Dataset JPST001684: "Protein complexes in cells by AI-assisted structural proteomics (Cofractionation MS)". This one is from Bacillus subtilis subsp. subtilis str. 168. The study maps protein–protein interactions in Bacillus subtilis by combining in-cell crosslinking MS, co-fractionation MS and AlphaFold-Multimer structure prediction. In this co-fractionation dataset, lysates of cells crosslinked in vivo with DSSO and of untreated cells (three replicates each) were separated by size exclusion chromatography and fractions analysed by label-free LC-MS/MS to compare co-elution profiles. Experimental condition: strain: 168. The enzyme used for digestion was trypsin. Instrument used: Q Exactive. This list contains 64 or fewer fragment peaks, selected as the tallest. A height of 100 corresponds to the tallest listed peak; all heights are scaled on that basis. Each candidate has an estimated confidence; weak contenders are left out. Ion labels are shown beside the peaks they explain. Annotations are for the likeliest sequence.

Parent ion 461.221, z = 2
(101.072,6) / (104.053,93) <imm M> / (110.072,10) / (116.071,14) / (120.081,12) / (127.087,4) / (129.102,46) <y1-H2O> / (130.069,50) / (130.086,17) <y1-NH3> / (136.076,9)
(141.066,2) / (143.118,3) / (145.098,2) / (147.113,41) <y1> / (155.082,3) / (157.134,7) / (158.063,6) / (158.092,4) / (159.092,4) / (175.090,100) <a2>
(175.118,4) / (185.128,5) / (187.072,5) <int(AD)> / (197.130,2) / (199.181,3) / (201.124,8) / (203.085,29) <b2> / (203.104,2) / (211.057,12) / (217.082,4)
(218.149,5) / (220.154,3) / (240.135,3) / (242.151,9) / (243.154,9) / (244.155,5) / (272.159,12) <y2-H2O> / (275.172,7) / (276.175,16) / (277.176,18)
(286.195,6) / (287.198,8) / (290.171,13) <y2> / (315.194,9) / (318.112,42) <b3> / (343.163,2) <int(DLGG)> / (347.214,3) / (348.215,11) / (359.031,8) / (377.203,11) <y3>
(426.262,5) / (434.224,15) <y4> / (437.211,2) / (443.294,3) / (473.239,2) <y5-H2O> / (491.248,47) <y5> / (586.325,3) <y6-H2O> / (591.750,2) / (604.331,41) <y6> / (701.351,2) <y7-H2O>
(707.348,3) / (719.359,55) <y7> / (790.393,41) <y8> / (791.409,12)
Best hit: MADLGGSE(me)K, fairly high, 90%
Share of listed intensity explained: 66%
Backbone bonds with an ion: 8 of 8
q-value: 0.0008
Protein match: Uncharacterized ABC transporter ATP-binding protein YkpA (ykpA, O31716)
Protein positions: 153-161
Order not shown by the fragments: none